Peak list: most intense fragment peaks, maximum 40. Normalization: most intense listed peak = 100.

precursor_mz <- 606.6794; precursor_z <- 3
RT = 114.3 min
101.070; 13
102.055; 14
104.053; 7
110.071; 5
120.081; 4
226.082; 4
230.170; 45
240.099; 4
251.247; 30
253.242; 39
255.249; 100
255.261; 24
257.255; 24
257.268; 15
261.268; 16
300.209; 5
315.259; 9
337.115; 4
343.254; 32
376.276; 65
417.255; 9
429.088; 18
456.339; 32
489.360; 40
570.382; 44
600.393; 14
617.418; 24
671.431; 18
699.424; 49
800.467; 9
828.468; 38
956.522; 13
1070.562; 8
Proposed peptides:
  [TMT6plex]-LLNEEQNMQIK[TMT6plex], 0.99
Mods: a TMT 6/10/11-plex tag on the N-terminus and a TMT 6/10/11-plex tag on K11 | Theoretical neutral mass: 1817.0123 Da | Precursor error: +2.3 ppm | Share of listed intensity explained: 61% | Bond coverage: 10 of 10 | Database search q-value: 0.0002 | Organism: Cyprinodon variegatus | Order taken from the database: none
What each peak is:
ion	m/z
immonium Q	101.07
immonium E	102.06
immonium M	104.05
intact tag	230.17
a1+	315.26
b1+	343.25
y1+	376.28
b2+	456.34
y2+	489.36
b3+	570.38
y3-NH3+	600.39
y3+	617.42
a4+	671.43
b4+	699.42
a5+	800.47
b5+	828.47
b6+	956.52
b7+	1070.56

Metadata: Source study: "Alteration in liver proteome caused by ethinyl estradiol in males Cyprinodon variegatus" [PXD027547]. Organism of origin: Cyprinodon variegatus. Conditions of this sample: run type: fraction series; material: liver; sex: male; TMT mix: 5 ethinyl estradiol 100 ng/L pools and 5 solvent control (DMSO) pools; time: 7 days exposure. The enzyme used for digestion was trypsin. Data were collected on LTQ Orbitrap Elite.